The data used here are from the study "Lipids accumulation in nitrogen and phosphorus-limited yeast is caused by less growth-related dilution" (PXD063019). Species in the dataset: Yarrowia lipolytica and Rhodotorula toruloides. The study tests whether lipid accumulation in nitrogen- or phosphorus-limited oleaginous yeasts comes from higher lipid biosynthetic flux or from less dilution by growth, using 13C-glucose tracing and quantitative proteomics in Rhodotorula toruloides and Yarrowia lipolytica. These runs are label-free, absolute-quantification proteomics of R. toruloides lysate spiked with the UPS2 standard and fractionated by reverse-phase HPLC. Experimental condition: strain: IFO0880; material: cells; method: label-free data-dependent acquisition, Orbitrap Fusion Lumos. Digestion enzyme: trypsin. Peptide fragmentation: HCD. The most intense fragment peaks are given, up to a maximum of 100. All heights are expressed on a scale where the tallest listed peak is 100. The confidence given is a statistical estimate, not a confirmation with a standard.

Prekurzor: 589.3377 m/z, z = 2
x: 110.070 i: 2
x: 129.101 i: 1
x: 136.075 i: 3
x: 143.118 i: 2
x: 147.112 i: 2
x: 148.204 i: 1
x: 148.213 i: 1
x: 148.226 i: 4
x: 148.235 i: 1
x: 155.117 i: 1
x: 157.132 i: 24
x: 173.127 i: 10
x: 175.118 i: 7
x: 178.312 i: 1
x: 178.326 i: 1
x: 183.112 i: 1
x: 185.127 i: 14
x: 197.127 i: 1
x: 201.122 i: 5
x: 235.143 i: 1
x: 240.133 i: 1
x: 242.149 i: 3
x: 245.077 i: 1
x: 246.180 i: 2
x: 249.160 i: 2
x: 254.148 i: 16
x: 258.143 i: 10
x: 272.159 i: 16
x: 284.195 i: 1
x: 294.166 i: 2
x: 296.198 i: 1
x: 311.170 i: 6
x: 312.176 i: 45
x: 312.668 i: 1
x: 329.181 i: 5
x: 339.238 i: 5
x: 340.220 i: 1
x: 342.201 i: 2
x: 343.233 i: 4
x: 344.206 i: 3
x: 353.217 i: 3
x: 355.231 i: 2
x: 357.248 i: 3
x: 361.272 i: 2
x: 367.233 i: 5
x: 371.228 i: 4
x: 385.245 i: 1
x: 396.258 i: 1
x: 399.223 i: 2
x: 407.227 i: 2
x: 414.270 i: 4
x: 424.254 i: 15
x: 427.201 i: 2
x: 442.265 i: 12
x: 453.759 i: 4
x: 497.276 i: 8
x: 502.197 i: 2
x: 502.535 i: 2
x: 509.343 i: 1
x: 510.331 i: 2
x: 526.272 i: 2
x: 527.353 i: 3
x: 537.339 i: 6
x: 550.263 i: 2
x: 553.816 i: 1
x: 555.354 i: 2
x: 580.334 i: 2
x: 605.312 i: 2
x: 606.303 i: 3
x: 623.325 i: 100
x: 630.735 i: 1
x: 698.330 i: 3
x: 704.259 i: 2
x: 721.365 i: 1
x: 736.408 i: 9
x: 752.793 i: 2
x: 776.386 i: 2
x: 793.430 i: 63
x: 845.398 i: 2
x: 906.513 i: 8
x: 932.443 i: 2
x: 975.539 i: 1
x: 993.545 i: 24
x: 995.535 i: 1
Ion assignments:
| m/z | ion |
|---|---|
| 110.070 | imm(H) |
| 157.132 | a2 |
| 173.127 | LS-CO internal |
| 175.118 | y1 |
| 183.112 | LS-H2O internal |
| 185.127 | b2 |
| 197.127 | PV internal |
| 201.122 | LS internal |
| 240.133 | SIG-H2O internal |
| 254.148 | b3-H2O |
| 258.143 | SIG internal |
| 272.159 | b3 |
| 284.195 | IGI internal |
| 294.166 | y2-H2O |
| 312.176 | y2 |
| 357.248 | a4 |
| 367.233 | b4-H2O |
| 371.228 | LSIG internal |
| 385.245 | b4 |
| 414.270 | a5 |
| 424.254 | b5-H2O |
| 427.201 | y3 |
| 442.265 | b5 |
| 453.759 | y8^2+ |
| 497.276 | y9^2+ |
| 526.272 | y4 |
| 527.353 | a6 |
| 537.339 | b6-H2O |
| 553.816 | y10^2+ |
| 555.354 | b6 |
| 580.334 | p-H2O^2+ |
| 605.312 | y5-H2O |
| 606.303 | y5-NH3 |
| 623.325 | y5 |
| 736.408 | y6 |
| 793.430 | y7 |
| 906.513 | y8 |
| 975.539 | y9-H2O |
| 993.545 | y9 |
Peptide call: ALSIGIPVDHR - 99%
PTMs: none | Formula: C52H88N16O15 | Calculated monoisotopic mass: 1176.6615 Da | Error: -0.6 ppm | Matched intensity: 82% | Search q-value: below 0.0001 | Observed mass: 1176.661 Da | Specificity: one end was not made by the enzyme